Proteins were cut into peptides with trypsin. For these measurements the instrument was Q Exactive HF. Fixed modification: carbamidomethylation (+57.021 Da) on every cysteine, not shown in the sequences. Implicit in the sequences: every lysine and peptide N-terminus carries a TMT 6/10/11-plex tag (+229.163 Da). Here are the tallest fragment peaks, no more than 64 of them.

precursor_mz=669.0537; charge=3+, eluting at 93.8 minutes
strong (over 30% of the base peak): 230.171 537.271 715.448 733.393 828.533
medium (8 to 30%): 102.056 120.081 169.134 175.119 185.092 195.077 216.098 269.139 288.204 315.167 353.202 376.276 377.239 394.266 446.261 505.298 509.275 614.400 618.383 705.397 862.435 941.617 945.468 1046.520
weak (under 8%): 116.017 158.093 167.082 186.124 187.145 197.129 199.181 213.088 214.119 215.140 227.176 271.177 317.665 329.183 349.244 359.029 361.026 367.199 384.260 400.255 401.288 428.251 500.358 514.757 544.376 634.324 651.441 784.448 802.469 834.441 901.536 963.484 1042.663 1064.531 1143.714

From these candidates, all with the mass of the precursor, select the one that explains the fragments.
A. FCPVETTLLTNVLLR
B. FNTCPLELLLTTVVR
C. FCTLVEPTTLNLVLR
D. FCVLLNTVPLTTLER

FCPVETTLLTNVLLR (A). For the b and y ions, the match counts are 17 for A, 2 for B, 7 for C and 3 for D.

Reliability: secure, 99%
Fragment assignments: 537.27 is b2, 733.39 is b4, 715.45 is y6, 828.53 is y7, 230.17 is tag ion, 175.12 is y1, 862.44 is b5, 377.24 is b1, 169.13 is int PV-CO, 705.40 is a4, 120.08 is imm. F, 509.28 is a2, 941.62 is y8, 614.40 is y5, 216.10 is int TN, 1046.52 is b7-H2O, 102.06 is imm. E, 288.20 is y2, 315.17 is int TNV, 945.47 is b6-H2O, 428.25 is int LTNV, 401.29 is y3, 187.15 is int TL-CO, 271.18 is y2-NH3, 199.18 is int LL-CO, 963.48 is b6, 1042.66 is y9, 634.32 is b3, 834.44 is a5, 500.36 is y4, 1064.53 is b7, 349.24 is a1, 214.12 is int NV, 384.26 is y3-NH3, 197.13 is int PV, 329.18 is int LTN, 215.14 is int TL, 1143.71 is y10, 227.18 is int LL, 186.12 is int NV-CO, 158.09 is y1-NH3